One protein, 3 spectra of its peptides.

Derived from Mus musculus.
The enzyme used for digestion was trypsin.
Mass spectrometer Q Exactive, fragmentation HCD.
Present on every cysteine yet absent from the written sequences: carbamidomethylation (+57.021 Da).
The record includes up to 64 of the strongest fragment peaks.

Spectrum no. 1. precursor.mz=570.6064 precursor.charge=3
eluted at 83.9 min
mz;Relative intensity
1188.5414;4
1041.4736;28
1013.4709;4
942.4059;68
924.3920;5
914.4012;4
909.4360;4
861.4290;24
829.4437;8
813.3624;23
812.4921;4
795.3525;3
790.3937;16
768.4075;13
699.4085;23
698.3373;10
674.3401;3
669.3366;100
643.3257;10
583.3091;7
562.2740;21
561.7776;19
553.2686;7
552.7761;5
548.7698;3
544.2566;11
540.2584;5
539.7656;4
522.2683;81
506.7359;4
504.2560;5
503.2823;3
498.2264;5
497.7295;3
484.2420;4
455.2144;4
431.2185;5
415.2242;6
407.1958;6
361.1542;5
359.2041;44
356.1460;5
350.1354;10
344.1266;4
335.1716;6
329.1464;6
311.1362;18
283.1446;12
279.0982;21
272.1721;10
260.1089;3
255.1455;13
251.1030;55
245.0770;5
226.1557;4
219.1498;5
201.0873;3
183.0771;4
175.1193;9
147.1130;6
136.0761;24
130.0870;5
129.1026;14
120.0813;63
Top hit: KPEEVDDEVFYSPR
Reliability: near certain, 99%
Peaks accounted for:
| m/z | ion |
|---|---|
| 669.3366 | y5 |
| 522.2683 | y4 |
| 942.4059 | b8 |
| 120.0813 | immonium F |
| 251.1030 | int. YS |
| 359.2041 | y3 |
| 1041.4736 | b9 |
| 136.0761 | immonium Y |
| 813.3624 | b7 |
| 768.4075 | y6 |
| 255.1455 | y2-NH3 |
| 272.1721 | y2 |
| 698.3373 | b6 |
| 175.1193 | y1 |
| 583.3091 | b5 |
| 335.1716 | y5^2 |
| 356.1460 | int. PEE |
| 924.3920 | b8-H2O |
| 245.0770 | int. DE |
| 498.2264 | y8-NH3^2 |
| 504.2560 | y4-H2O |
| 506.7359 | y8^2 |
| 484.2420 | b4 |
| 226.1557 | b2 |
| 1188.5414 | b10 |
| 455.2144 | int. PEEV |
| 795.3525 | b7-H2O |

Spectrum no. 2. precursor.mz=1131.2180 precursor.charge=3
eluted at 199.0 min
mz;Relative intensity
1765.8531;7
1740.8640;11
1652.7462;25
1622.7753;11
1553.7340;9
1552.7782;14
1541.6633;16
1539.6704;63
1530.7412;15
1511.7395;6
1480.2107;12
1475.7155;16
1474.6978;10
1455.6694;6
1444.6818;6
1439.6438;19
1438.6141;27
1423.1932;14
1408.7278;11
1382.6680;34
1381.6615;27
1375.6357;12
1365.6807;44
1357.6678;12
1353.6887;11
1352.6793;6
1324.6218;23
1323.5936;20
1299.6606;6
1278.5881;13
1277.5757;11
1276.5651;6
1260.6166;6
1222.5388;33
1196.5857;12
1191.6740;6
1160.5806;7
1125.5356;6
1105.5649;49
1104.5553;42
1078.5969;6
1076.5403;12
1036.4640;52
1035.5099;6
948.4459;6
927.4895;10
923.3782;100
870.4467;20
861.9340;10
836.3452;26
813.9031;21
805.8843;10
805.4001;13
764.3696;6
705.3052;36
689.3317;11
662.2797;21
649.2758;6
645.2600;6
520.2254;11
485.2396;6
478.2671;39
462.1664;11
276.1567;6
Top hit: LSMTNDPLEAARGGNVLITDTWISMGQEDEK
Reliability: very likely, 90%
Peaks accounted for:
| m/z | ion |
|---|---|
| 923.3782 | y8 |
| 1539.6704 | y13 |
| 1036.4640 | y9 |
| 1365.6807 | y25^2 |
| 705.3052 | y6 |
| 1222.5388 | y10 |
| 1438.6141 | y12 |
| 836.3452 | y7 |
| 1652.7462 | y14 |
| 813.9031 | b16^2 |
| 662.2797 | b6 |
| 870.4467 | b17^2 |
| 1323.5936 | y11 |
| 1530.7412 | y28^2 |
| 1423.1932 | y26^2 |
| 805.4001 | b16-NH3^2 |
| 1076.5403 | b21-H2O^2 |
| 1480.2107 | y27^2 |
| 462.1664 | int. MTND |
| 520.2254 | y4 |
| 861.9340 | b17-NH3^2 |
| 1160.5806 | y21^2 |
| 1765.8531 | y15 |
| 764.3696 | b15^2 |
| 1260.6166 | y23^2 |
| 645.2600 | b6-NH3 |
| 1125.5356 | precursor-NH3^3 |
| 276.1567 | y2 |
| 1299.6606 | b12 |

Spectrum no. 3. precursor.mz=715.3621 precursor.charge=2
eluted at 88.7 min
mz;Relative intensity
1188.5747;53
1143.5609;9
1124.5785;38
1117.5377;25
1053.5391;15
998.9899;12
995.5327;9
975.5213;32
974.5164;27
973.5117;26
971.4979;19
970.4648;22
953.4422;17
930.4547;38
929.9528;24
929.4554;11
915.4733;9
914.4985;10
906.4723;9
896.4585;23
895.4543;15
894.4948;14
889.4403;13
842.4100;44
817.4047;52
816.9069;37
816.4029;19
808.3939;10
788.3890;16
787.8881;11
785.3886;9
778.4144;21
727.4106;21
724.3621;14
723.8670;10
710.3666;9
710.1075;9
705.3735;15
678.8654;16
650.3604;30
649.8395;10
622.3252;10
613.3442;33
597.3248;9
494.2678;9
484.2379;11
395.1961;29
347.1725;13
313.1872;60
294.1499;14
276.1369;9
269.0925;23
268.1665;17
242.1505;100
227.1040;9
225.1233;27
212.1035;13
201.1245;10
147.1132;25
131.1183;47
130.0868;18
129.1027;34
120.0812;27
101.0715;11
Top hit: LQAFQGYQVTM[Oxidation]K
Reliability: near certain, 99%
Peaks accounted for:
| m/z | ion |
|---|---|
| 242.1505 | b2 |
| 313.1872 | b3 |
| 1188.5747 | y10 |
| 842.4100 | y7 |
| 1124.5785 | y10-CH4SO |
| 129.1027 | y1-H2O |
| 395.1961 | y3 |
| 225.1233 | b2-NH3 |
| 120.0812 | immonium F |
| 1117.5377 | y9 |
| 147.1132 | y1 |
| 970.4648 | y8 |
| 778.4144 | y7-CH4SO |
| 130.0868 | y1-NH3 |
| 953.4422 | y8-NH3 |
| 1053.5391 | y9-CH4SO |
| 294.1499 | y2 |
| 347.1725 | int. QAF |
| 101.0715 | immonium Q |
| 622.3252 | y5 |
| 808.3939 | b7 |
| 906.4723 | y8-CH4SO |
| 494.2678 | y4 |
| 276.1369 | y2-H2O |
| 785.3886 | y6 |

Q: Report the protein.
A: Ornithine transcarbamylase, mitochondrial (Otc, P11725).

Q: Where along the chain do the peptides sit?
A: LSMTNDPLEAARGGNVLITDTWISMGQEDEK (244-274), LQAFQGYQVTMK (278-289), KPEEVDDEVFYSPR (307-320).

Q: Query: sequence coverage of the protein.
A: Sequence coverage: 57/354 residues, 16%.